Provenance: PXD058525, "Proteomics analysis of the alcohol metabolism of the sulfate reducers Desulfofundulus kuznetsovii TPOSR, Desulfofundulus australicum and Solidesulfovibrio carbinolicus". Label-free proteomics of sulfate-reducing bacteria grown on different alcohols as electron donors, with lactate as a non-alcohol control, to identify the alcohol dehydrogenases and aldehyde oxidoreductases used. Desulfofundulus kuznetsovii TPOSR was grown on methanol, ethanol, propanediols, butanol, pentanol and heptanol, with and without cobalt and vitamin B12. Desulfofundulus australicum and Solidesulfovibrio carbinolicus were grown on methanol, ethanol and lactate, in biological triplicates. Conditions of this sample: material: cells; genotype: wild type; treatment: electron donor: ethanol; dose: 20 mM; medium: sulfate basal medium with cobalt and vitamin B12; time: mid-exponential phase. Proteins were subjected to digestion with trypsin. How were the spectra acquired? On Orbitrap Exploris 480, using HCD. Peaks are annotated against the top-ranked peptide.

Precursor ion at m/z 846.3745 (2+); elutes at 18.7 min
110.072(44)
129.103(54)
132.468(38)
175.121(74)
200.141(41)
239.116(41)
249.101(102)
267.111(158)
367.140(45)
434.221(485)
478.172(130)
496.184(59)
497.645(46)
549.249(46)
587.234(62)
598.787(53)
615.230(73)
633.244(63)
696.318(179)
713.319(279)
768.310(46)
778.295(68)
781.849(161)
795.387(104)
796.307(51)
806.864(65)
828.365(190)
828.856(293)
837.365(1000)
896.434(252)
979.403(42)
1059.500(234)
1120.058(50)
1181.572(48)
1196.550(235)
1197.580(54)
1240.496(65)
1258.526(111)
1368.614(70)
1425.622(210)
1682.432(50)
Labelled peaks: 175.121 y1 +R, 434.221 y4 +AGM, 549.249 y5 +D, 696.318 y6 +F, 795.387 y7 +V, 896.434 y8 +T, 1059.500 y9 +Y, 1196.550 y10 +H, 598.787 y10^2+, 1368.614 y12 +GD, 1425.622 y13 +G, 713.319 y13^2+, 781.849 y14^2+ +H, 267.111 b2 +EH, 496.184 b5 +GGD, 633.244 b6 +H, 796.307 b7 +Y, 1258.526 b11, 249.101 b2-18, 478.172 b5-18, 615.230 b6-18, 778.295 b7-18, 1240.496 b11-18, 239.116 a2, 768.310 a7, 837.365 p-18^2+, 367.140 int(HGGD), 110.072 imm(H)
Possible sequences:
* EHGGDHYTVFDAGMR (0.99)
Modified residues: none; Molecular formula: C72H102N22O24S; Monoisotopic mass: 1690.7158 Da; Cleavages seen: 11 of 14; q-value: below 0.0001; Protein match: Diguanylate cyclase (C3Y92_14090, A0A4P6HQU7); Residues: 283-297